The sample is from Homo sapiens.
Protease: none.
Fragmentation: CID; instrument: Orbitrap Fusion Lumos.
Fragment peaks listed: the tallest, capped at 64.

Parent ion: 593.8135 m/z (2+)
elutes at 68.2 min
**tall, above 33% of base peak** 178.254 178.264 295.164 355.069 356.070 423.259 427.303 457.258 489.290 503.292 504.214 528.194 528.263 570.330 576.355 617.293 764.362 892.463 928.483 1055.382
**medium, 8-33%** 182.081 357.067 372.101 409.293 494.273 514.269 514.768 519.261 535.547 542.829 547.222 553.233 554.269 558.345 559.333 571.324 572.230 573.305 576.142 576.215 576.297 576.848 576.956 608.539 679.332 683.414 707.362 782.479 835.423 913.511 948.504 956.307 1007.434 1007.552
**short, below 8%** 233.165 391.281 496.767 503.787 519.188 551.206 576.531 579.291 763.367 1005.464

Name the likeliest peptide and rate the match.
#1 M(+15.99)EQVIFKYL, firm, 99%

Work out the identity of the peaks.
295.164 y2, 423.259 y3, 504.214 b4, 519.261 b8-H2O++, 528.263 b8++, 570.330 y4, 617.293 b5, 683.414 y5, 764.362 b6, 782.479 y6, 892.463 b7

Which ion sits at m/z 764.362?
Peak at m/z 764.362, assigned b6: the first 6 residues (MEQVIF), charge 1+.

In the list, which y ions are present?
y2, y3, y4, y5 and y6.

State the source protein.
Actin-related protein 3 (ACTR3, P61158), residues 93 to 101.

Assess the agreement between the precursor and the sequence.
Against the calculated m/z of 593.8125, the error is +1.7 ppm.